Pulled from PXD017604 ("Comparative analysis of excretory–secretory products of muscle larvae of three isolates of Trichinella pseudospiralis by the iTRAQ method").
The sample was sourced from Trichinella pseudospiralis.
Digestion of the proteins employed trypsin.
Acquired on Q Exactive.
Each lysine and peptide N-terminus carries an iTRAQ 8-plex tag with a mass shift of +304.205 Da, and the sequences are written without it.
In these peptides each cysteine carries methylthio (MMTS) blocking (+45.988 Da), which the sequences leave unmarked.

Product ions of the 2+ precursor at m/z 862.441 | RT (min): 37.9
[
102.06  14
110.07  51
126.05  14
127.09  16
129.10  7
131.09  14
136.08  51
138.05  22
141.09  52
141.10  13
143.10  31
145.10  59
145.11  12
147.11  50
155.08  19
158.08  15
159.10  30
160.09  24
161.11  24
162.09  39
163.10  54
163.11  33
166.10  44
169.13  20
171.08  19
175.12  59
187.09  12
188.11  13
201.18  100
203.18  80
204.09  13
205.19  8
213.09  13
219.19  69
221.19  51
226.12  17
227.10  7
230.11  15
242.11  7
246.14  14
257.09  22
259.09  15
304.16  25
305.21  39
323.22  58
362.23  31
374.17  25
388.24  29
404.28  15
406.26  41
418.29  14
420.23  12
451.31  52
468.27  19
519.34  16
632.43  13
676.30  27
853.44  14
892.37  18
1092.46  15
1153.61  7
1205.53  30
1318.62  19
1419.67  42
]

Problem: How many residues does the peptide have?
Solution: 12 amino acid residues.

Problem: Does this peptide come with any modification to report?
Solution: Yes. Mods: deamidation on Q7.

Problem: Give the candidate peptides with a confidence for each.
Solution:
* TILAESQ(deam)GWEER	98%

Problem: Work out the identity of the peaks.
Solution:
102.06  immonium E
175.12  y1
304.16  y2
406.26  b1
519.34  b2
632.43  b3
676.30  y5
853.44  p-18^2+
892.37  y7
1092.46  y9
1205.53  y10
1318.62  y11

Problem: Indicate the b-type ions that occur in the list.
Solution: b1, b2 and b3.